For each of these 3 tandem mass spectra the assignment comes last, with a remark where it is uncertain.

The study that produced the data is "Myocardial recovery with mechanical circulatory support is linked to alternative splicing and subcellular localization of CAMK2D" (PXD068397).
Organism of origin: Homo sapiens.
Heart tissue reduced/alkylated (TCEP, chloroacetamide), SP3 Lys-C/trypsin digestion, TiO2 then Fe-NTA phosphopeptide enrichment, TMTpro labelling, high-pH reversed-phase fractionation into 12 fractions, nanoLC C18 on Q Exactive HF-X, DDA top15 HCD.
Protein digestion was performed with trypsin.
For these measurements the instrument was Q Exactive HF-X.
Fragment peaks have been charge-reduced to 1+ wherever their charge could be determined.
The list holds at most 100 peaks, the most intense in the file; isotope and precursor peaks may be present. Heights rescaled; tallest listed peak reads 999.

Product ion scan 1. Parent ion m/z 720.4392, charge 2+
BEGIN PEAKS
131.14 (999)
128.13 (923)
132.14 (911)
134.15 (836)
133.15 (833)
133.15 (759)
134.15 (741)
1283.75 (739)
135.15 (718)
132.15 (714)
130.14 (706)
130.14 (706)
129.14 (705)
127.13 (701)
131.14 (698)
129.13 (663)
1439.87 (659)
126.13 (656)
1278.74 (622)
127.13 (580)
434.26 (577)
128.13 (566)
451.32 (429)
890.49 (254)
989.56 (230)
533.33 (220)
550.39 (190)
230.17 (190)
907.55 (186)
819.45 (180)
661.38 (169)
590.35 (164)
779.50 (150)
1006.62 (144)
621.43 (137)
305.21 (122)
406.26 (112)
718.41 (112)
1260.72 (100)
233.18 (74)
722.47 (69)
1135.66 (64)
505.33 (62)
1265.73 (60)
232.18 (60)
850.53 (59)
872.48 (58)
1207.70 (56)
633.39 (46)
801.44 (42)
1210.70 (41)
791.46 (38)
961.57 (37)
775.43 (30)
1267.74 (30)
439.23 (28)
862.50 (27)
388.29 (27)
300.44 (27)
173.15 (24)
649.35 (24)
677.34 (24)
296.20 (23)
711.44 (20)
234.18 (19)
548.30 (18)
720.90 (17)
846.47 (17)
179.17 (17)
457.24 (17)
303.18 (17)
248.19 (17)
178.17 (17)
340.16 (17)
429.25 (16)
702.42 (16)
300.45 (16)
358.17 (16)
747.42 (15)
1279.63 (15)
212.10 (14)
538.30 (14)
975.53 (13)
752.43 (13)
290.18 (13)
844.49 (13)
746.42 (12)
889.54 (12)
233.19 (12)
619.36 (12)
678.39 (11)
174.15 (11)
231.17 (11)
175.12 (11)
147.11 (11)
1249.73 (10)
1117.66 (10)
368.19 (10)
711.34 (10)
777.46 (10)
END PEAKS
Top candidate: [+304.2071]-EVGAGTAVK[+304.2071]
Probability correct: 99%
Modified residues: a TMTpro tag on the N-terminus and a TMTpro tag on K9 | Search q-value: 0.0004
Annotated peaks: 451.32 = y1; 550.39 = y2; 621.43 = y3; 722.47 = y4; 779.50 = y5; 850.53 = y6; 907.55 = y7; 1006.62 = y8; 434.26 = b1; 533.33 = b2; 590.35 = b3; 661.38 = b4; 718.41 = b5; 819.45 = b6; 890.49 = b7; 989.56 = b8; 889.54 = y7-H2O; 801.44 = b6-H2O; 872.48 = b7-H2O; 406.26 = a1; 505.33 = a2; 633.39 = a4; 791.46 = a6; 862.50 = a7; 961.57 = a8; 711.44 = precursor-H2O++; 1439.87 = precursor; 305.21 = tag ion; 126.13 = reporter ion; 127.13 = reporter ion; 127.13 = reporter ion; 128.13 = reporter ion; 128.13 = reporter ion; 129.13 = reporter ion; 129.14 = reporter ion; 130.14 = reporter ion; 130.14 = reporter ion; 131.14 = reporter ion; 131.14 = reporter ion; 132.14 = reporter ion; 132.15 = reporter ion; 133.15 = reporter ion; 133.15 = reporter ion; 134.15 = reporter ion; 134.15 = reporter ion; 135.15 = reporter ion

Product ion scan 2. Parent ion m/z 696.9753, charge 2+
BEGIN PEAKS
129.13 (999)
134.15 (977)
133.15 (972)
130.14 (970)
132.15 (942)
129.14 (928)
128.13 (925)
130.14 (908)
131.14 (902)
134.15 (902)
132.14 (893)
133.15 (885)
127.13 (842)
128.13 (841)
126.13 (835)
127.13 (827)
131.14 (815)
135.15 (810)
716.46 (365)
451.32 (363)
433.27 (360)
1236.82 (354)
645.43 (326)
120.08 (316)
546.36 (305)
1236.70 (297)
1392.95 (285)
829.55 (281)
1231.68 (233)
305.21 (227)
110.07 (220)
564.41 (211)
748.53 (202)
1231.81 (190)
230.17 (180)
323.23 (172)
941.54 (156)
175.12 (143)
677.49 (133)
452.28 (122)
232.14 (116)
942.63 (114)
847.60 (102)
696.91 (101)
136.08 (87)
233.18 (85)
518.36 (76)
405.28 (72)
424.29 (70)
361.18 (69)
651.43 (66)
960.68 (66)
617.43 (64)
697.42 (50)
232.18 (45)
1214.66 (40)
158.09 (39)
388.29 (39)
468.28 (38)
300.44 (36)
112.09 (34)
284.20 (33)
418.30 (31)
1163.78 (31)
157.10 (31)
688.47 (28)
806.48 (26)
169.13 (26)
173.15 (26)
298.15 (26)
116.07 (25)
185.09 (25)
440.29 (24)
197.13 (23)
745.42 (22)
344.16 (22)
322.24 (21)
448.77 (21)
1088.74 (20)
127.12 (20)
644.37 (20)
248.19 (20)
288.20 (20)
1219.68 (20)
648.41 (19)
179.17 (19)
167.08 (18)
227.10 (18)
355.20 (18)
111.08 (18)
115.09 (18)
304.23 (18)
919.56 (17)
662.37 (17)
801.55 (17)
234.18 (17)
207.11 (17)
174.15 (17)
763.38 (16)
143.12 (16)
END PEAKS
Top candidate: [+304.2071]-QLVALLK[+304.2071]
Probability correct: 50%
Competing matches: [+304.2071]-QLVAILK[+304.2071] (confidence 50%)
I/L variants: identical fragment masses.
Annotated peaks (top candidate): 451.32 = y1; 564.41 = y2; 677.49 = y3; 748.53 = y4; 847.60 = y5; 960.68 = y6; 433.27 = b1; 546.36 = b2; 645.43 = b3; 716.46 = b4; 829.55 = b5; 942.63 = b6; 405.28 = a1; 518.36 = a2; 617.43 = a3; 801.55 = a5; 688.47 = precursor-NH3++; 1392.95 = precursor; 284.20 = int LVA; 305.21 = tag ion; 126.13 = reporter ion; 127.12 = reporter ion; 127.13 = reporter ion; 127.13 = reporter ion; 128.13 = reporter ion; 128.13 = reporter ion; 129.13 = reporter ion; 129.14 = reporter ion; 130.14 = reporter ion; 130.14 = reporter ion; 131.14 = reporter ion; 131.14 = reporter ion; 132.14 = reporter ion; 132.15 = reporter ion; 133.15 = reporter ion; 133.15 = reporter ion; 134.15 = reporter ion; 134.15 = reporter ion; 135.15 = reporter ion

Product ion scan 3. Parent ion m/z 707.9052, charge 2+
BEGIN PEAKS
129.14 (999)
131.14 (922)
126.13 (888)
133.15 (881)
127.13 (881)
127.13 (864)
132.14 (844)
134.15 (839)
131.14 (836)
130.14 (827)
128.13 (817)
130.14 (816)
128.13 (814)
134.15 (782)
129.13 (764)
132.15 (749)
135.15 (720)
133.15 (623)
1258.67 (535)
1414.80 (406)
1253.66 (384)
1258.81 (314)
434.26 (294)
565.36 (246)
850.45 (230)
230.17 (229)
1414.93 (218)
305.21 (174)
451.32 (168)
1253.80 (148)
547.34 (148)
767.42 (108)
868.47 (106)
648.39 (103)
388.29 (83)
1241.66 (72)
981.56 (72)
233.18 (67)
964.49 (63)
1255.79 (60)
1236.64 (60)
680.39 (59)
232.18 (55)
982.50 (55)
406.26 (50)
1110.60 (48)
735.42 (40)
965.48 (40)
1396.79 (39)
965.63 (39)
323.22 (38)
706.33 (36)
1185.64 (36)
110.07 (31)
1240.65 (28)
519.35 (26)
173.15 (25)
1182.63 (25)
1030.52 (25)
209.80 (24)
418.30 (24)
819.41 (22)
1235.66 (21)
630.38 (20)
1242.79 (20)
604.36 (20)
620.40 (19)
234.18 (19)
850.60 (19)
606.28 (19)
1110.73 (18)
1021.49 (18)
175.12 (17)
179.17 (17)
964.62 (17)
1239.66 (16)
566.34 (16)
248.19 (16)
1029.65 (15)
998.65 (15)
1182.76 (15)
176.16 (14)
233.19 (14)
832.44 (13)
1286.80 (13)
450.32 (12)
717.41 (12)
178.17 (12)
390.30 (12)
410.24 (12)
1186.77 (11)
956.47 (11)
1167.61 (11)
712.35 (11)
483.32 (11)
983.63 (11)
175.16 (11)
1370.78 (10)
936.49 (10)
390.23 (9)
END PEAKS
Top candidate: [+304.2071]-ELTSDNK[+304.2071]
Probability correct: 99%
Modified residues: a TMTpro tag on the N-terminus and a TMTpro tag on K7 | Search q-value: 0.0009
Annotated peaks: 451.32 = y1; 565.36 = y2; 680.39 = y3; 767.42 = y4; 868.47 = y5; 981.56 = y6; 434.26 = b1; 547.34 = b2; 648.39 = b3; 735.42 = b4; 850.45 = b5; 964.49 = b6; 630.38 = b3-H2O; 717.41 = b4-H2O; 832.44 = b5-H2O; 406.26 = a1; 519.35 = a2; 620.40 = a3; 936.49 = a6; 1414.80 = precursor; 305.21 = tag ion; 126.13 = reporter ion; 127.13 = reporter ion; 127.13 = reporter ion; 128.13 = reporter ion; 128.13 = reporter ion; 129.13 = reporter ion; 129.14 = reporter ion; 130.14 = reporter ion; 130.14 = reporter ion; 131.14 = reporter ion; 131.14 = reporter ion; 132.14 = reporter ion; 132.15 = reporter ion; 133.15 = reporter ion; 133.15 = reporter ion; 134.15 = reporter ion; 134.15 = reporter ion; 135.15 = reporter ion